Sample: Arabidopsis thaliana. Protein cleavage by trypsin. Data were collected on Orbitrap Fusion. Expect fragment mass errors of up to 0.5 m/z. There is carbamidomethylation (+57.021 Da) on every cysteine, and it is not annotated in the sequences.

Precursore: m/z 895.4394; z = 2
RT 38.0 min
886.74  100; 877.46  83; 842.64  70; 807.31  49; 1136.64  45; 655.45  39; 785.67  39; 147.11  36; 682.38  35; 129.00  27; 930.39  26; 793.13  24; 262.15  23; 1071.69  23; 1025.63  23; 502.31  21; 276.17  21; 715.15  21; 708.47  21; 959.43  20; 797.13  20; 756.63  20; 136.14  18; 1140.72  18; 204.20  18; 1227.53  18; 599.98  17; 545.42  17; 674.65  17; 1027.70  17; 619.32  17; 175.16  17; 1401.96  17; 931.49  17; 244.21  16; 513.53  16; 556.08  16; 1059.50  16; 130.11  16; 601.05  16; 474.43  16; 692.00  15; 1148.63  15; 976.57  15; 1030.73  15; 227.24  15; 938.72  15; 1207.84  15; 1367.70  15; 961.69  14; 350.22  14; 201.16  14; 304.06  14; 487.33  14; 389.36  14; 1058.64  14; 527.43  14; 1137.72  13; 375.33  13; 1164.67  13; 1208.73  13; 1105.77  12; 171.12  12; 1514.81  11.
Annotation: 147.11 [y1 +K] | 276.17 [y2 +E] | 389.36 [y3 +I] | 502.31 [y4 +I] | 785.67 [y7 +PAD] | 959.43 [y9 +SS] | 1058.64 [y10 +V] | 1514.81 [b14] | 129.00 [y1-H2O] | 886.74 [prec-H2O(2+)]
Top hit: KETEEDVSSPADIIEK
Estimated probability: 0.90
PTMs: none | Formula: C75H124N18O32 | Share of listed intensity explained: 21% | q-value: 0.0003 | Measured neutral mass: 1788.864 Da | Order not shown by the fragments: K1-D6, P10-D12